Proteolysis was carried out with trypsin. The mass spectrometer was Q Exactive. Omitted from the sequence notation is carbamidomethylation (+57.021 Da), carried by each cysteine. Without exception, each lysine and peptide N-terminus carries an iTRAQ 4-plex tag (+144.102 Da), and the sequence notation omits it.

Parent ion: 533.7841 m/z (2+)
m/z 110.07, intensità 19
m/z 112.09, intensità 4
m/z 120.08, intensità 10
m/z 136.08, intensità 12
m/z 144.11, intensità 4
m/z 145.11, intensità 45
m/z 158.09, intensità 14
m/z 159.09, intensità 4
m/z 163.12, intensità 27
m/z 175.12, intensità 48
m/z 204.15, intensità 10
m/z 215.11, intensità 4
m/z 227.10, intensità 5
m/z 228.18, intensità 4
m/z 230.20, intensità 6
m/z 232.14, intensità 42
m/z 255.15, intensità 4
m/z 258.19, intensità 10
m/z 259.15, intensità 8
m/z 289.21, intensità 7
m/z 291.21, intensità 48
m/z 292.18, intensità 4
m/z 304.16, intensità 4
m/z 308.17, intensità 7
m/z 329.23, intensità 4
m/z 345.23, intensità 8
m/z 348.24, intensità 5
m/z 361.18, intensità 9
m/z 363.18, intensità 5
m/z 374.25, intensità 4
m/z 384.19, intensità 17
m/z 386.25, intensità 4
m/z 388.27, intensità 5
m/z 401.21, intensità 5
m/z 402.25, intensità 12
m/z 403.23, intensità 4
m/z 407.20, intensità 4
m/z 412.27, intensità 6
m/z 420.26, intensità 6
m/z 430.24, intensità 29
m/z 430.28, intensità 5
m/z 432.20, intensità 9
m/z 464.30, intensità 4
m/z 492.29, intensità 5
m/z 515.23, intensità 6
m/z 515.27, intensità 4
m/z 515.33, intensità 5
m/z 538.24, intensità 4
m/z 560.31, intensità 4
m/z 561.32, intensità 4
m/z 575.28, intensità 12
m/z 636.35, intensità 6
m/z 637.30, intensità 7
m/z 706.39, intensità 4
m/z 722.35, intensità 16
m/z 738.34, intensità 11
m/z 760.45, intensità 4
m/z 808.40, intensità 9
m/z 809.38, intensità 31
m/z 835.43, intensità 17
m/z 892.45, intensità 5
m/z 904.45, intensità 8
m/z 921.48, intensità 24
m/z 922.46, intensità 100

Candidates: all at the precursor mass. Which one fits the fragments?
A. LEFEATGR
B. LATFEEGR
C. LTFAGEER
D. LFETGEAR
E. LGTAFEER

B, namely LATFEEGR.

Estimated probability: 99%
Fragment annotation: 175.12 -> y1 +R, 232.14 -> y2 +G, 361.18 -> y3 +E, 637.30 -> y5 +FE, 738.34 -> y6 +T, 809.38 -> y7 +A, 258.19 -> b1 +L, 329.23 -> b2 +A, 430.28 -> b3 +T, 706.39 -> b5 +FE, 835.43 -> b6 +E, 892.45 -> b7 +G, 158.09 -> y1-NH3, 215.11 -> y2-NH3, 412.27 -> b3-H2O, 230.20 -> a1, 112.09 -> immonium R-NH3, 120.08 -> immonium F, 145.11 -> intact tag